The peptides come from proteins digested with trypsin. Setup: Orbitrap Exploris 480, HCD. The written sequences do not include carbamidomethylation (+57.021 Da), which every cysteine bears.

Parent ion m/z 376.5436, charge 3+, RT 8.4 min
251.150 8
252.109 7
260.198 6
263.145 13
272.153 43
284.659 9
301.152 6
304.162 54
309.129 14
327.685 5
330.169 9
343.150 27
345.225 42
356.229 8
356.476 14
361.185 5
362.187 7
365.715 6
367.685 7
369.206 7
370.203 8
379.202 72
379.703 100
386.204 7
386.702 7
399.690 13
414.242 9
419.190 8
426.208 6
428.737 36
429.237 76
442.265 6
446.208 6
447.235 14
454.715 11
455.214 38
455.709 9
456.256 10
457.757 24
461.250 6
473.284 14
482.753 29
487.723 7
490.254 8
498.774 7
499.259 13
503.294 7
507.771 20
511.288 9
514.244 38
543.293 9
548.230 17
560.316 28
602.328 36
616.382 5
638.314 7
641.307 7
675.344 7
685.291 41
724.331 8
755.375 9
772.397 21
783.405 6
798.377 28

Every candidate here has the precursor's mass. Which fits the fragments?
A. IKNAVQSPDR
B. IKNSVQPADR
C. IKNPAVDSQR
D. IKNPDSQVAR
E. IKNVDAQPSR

IKNPDSQVAR, option D.

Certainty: near certain, 99%
Peaks accounted for: y3 at 345.225 | y5 at 560.316 | y7 at 772.397 | y9(2+) at 507.771 | y4 at 473.284 | y9-NH3(2+) at 499.259 | y4-NH3 at 456.256 | y7-NH3 at 755.375 | b5(2+) at 284.659 | y5-NH3 at 543.293 | b3 at 356.229 | y7(2+) at 386.702 | b6-NH3 at 638.314 | int SQVA at 386.204 | y6 at 675.344 | b7 at 783.405